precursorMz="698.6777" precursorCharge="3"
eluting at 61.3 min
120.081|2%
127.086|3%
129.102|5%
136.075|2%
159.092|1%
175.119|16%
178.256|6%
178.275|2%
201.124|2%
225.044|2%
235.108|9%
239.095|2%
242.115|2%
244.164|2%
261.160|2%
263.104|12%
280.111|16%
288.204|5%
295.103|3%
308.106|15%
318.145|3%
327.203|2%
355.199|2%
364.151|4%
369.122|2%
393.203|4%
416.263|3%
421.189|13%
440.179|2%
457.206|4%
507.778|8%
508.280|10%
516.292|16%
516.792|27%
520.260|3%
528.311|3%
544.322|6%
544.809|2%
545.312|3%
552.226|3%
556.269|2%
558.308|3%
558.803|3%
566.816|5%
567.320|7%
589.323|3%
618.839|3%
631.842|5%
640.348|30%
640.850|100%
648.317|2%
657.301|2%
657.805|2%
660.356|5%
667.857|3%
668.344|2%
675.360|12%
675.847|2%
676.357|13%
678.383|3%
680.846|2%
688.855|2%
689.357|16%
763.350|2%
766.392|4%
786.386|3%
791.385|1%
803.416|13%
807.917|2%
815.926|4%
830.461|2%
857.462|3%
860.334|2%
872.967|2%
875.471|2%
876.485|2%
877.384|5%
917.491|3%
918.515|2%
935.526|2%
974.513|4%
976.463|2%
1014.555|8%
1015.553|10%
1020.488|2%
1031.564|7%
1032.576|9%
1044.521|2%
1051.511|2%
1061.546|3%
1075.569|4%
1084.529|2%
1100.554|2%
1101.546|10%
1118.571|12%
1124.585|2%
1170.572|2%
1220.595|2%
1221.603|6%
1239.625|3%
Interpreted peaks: 175.119 (y1), 288.204 (y2), 416.263 (y3), 544.322 (y4), 675.360 (y5), 803.416 (y6), 974.513 (y7), 1061.546 (y8), 1118.571 (y9), 308.106 (b2), 421.189 (b3), 520.260 (b4), 648.317 (b6), 763.350 (b7), 877.384 (b8), 976.463 (b9), 786.386 (y6-NH3), 1044.521 (y8-NH3), 1100.554 (y9-H2O), 1101.546 (y9-NH3), 280.111 (a2), 393.203 (a3), 120.081 (immonium F)
Proposed peptides:
#1 C[Carbamidomethyl]FIVGADNVGSK[Carbamyl]QMQQIR (0.90)
Elemental formula: C87H144N28O28S2
Calculated mass: 2093.0146 Da
Backbone bonds with an ion: 15 of 17
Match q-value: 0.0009
Organism: Mus musculus
Measured neutral mass: 2093.011 Da
Residues the ladder does not order: C1-F2, G5-A6

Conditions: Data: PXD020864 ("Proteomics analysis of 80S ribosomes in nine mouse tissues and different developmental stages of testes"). The sample was prepared from Mus musculus. Sample details: material: kidney; time: adult; extract: 80S ribosome (monosome) proteins. Enzyme used for proteolysis: trypsin. Setup: Orbitrap Fusion Lumos, HCD.